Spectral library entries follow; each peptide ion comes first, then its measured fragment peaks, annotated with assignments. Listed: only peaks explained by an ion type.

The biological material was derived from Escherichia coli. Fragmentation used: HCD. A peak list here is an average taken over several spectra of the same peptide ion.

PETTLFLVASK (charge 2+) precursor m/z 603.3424
#1 m=84.045 i=8 "imm. E-18"
#2 m=84.081 i=10 "imm. K-17"
#3 m=86.097 i=100 "imm. L/I"
#4 m=102.055 i=10 "imm. E"
#5 m=120.081 i=36 "imm. F"
#6 m=129.102 i=16 "y1-18"
#7 m=130.086 i=7 "y1-17"
#8 m=143.118 i=3 "int VA-28"
#9 m=147.113 i=14 "y1"
#10 m=171.113 i=4 "int VA"
#11 m=187.144 i=6 "int TL-28"
#12 m=197.128 i=3 "int TL-18"
#13 m=199.108 i=41 "a2"
#14 m=215.139 i=7 "int TL"
#15 m=216.134 i=4 "y2-18"
#16 m=227.102 i=33 "b2"
#17 m=234.145 i=13 "y2"
#18 m=258.145 i=2 "int VAS"
#19 m=305.182 i=15 "y3"
#20 m=310.140 i=4 "b3-18"
#21 m=328.150 i=9 "b3"
#22 m=404.250 i=9 "y4"
#23 m=411.186 i=4 "b4-18"
#24 m=429.198 i=3 "b4"
#25 m=463.255 i=2 "int TTLF"
#26 m=517.335 i=6 "y5"
#27 m=594.335 i=5 "precursor-18(2+)"
#28 m=664.403 i=9 "y6"
#29 m=777.485 i=4 "y7"
#30 m=878.534 i=7 "y8"
#31 m=1108.624 i=6 "y10"
How sure: high

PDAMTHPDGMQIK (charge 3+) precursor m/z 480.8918
#1 m=185.092 i=30 "a2"
#2 m=187.072 i=6 "int DA"
#3 m=211.119 i=7 "int TH-28"
#4 m=213.087 i=35 "b2"
#5 m=239.113 i=9 "int TH"
#6 m=260.197 i=14 "y2"
#7 m=284.124 i=18 "b3"
#8 m=304.134 i=4 "int AMT"
#9 m=317.127 i=4 "int GMQ"
#10 m=318.112 i=5 "int DAM"
#11 m=327.140 i=6 "b6(2+)"
#12 m=370.155 i=4 "int MTH"
#13 m=387.170 i=4 "a4"
#14 m=388.255 i=4 "y3"
#15 m=394.702 i=40 "y7(2+)"
#16 m=401.147 i=5 "int PDGM"
#17 m=415.165 i=6 "b4"
#18 m=441.191 i=7 "int AMTH"
#19 m=461.691 i=8 "b9(2+)"
#20 m=463.232 i=14 "y8(2+)"
#21 m=498.202 i=10 "b5-18"
#22 m=516.213 i=6 "b5"
#23 m=527.210 i=6 "b10(2+)"
#24 m=529.209 i=15 "int PDGMQ"
#25 m=576.320 i=22 "y5"
#26 m=579.275 i=7 "y10(2+)"
#27 m=591.239 i=5 "b11(2+)"
#28 m=614.796 i=23 "y11(2+)"
#29 m=635.261 i=5 "b6-18"
#30 m=642.291 i=9 "int PDGMQI"
#31 m=663.304 i=5 "y12-18(2+)"
#32 m=663.797 i=4 "y12-17(2+)"
#33 m=672.307 i=41 "y12(2+)"
#34 m=691.344 i=28 "y6"
#35 m=771.378 i=4 "y7-17"
#36 m=788.397 i=100 "y7"
#37 m=925.449 i=9 "y8"
#38 m=1026.504 i=8 "y9"
#39 m=1053.412 i=8 "b10"
How sure: high

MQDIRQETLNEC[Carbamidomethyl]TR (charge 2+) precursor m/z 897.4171
#1 m=104.053 i=1 "imm. M"
#2 m=175.120 i=7 "y1"
#3 m=259.140 i=2 "y2-17"
#4 m=260.108 i=2 "b2"
#5 m=375.134 i=4 "b3"
#6 m=419.172 i=3 "y3-17"
#7 m=436.195 i=7 "y3"
#8 m=627.292 i=2 "b5-17"
#9 m=644.320 i=4 "b5"
#10 m=653.812 i=4 "y10(2+)"
#11 m=679.279 i=3 "y5"
#12 m=701.838 i=2 "y11-17(2+)"
#13 m=710.353 i=100 "y11(2+)"
#14 m=767.868 i=5 "y12(2+)"
#15 m=792.354 i=2 "y6"
#16 m=875.403 i=8 "y7-18"
#17 m=888.405 i=12 "precursor-18(2+)"
#18 m=888.906 i=20 "precursor-17(2+)"
#19 m=893.411 i=7 "y7"
#20 m=901.414 i=5 "b7"
#21 m=1022.460 i=5 "y8"
#22 m=1115.547 i=4 "b9"
#23 m=1150.510 i=4 "y9"
#24 m=1229.589 i=2 "b10"
#25 m=1358.617 i=4 "b11"
#26 m=1517.706 i=2 "y12-17"
How sure: high

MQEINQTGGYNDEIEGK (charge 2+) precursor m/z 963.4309
#1 m=136.076 i=6 "imm. Y"
#2 m=147.113 i=8 "y1"
#3 m=186.124 i=5 "y2-18"
#4 m=204.134 i=33 "y2"
#5 m=212.103 i=2 "int QT-18"
#6 m=228.134 i=3 "int IN"
#7 m=230.113 i=3 "int QT"
#8 m=232.111 i=3 "a2"
#9 m=240.098 i=3 "int QE-18"
#10 m=243.080 i=17 "b2-17"
#11 m=243.109 i=10 "int NQ"
#12 m=258.108 i=19 "int QE"
#13 m=260.106 i=82 "b2"
#14 m=315.166 i=22 "y3-18"
#15 m=333.177 i=26 "y3"
#16 m=339.166 i=5 "int EIN-18"
#17 m=353.182 i=3 "int QEI-18"
#18 m=356.193 i=3 "int INQ"
#19 m=357.177 i=3 "int EIN"
#20 m=359.119 i=4 "int NDE"
#21 m=361.154 i=3 "a3"
#22 m=371.192 i=10 "int QEI"
#23 m=372.122 i=9 "b3-17"
#24 m=389.148 i=100 "b3"
#25 m=446.261 i=19 "y4"
#26 m=474.238 i=9 "a4"
#27 m=502.233 i=13 "b4"
#28 m=557.293 i=4 "y5-18"
#29 m=575.306 i=11 "y5"
#30 m=599.250 i=4 "b5-17"
#31 m=616.275 i=6 "b5"
#32 m=690.331 i=10 "y6"
#33 m=727.309 i=4 "b6-17"
#34 m=744.335 i=5 "b6"
#35 m=804.374 i=14 "y7"
#36 m=828.358 i=3 "b7-17"
#37 m=845.382 i=4 "b7"
#38 m=967.437 i=7 "y8"
#39 m=1024.459 i=13 "y9"
#40 m=1081.479 i=44 "y10"
#41 m=1164.515 i=3 "y11-18"
#42 m=1182.527 i=39 "y11"
#43 m=1292.574 i=3 "y12-18"
#44 m=1293.562 i=12 "y12-17"
#45 m=1310.588 i=8 "y12"
#46 m=1406.619 i=3 "y13-18"
#47 m=1407.605 i=9 "y13-17"
#48 m=1424.629 i=34 "y13"
#49 m=1520.690 i=2 "y14-17"
#50 m=1537.713 i=11 "y14"
#51 m=1649.736 i=3 "y15-17"
#52 m=1666.758 i=9 "y15"
How sure: high

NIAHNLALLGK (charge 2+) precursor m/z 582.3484
#1 m=129.103 i=89 "y1-18"
#2 m=130.087 i=15 "y1-17"
#3 m=147.114 i=28 "y1"
#4 m=186.125 i=20 "y2-18"
#5 m=200.141 i=100 "a2"
#6 m=204.136 i=67 "y2"
#7 m=209.105 i=17 "int AH"
#8 m=228.136 i=43 "b2"
#9 m=299.174 i=17 "b3"
#10 m=317.220 i=24 "y3"
#11 m=322.189 i=17 "int IAH"
#12 m=430.306 i=9 "y4"
#13 m=433.270 i=28 "y8(2+)"
#14 m=468.789 i=33 "y9(2+)"
#15 m=501.342 i=9 "y5"
#16 m=525.335 i=8 "y10(2+)"
#17 m=550.274 i=12 "b5"
#18 m=573.841 i=14 "precursor-17(2+)"
#19 m=614.426 i=9 "y6"
#20 m=646.342 i=8 "b6-17"
#21 m=663.361 i=13 "b6"
#22 m=717.373 i=7 "b7-17"
#23 m=728.472 i=27 "y7"
#24 m=734.400 i=27 "b7"
#25 m=830.458 i=8 "b8-17"
#26 m=847.486 i=25 "b8"
#27 m=865.533 i=29 "y8"
#28 m=936.570 i=43 "y9"
#29 m=960.571 i=8 "b9"
How sure: high